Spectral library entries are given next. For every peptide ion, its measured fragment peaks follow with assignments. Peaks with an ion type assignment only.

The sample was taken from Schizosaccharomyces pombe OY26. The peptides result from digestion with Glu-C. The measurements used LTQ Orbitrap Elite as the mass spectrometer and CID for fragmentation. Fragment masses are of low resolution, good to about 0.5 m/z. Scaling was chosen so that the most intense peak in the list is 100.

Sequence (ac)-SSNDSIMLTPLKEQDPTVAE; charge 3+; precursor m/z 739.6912
218.98 11 y(2)
516.28 14 y(5)
614.04 31 y(11)++
628.21 9 b(6)-H2O
631.32 6 y(6)
664.30 10 y(12)++
777.16 9 b(7)
794.34 14 b(14)++
833.95 9 y(15)-H2O++
851.56 8 b(15)++
886.63 21 y(16)++
890.39 24 b(8)
891.53 10 b(8) isotope
973.30 40 b(9)-H2O
974.21 8 b(9)-H2O isotope
991.37 100 b(9)
992.21 26 b(9) isotope
1000.47 81 b(18)++
1035.79 69 b(19)++
Estimated probability: 99%

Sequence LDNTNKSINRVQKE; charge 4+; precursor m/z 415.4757
444.03 3 b(4)
477.85 39 y(12)+++
487.73 10 y(8)++
504.55 9 b(13)+++
516.16 100 y(13)+++
Estimated probability: 99%

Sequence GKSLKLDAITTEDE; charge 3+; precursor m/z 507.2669
148.10 3 y(1)
263.10 14 y(2)
386.21 3 b(4)
463.96 15 b(9)++
475.23 2 y(4)-H2O
565.03 9 b(11)++
594.21 6 y(5)
595.32 2 y(5) isotope
620.70 21 b(12)-H2O++
629.56 72 b(12)++
687.11 100 b(13)++
926.59 2 b(9)
Estimated probability: 99%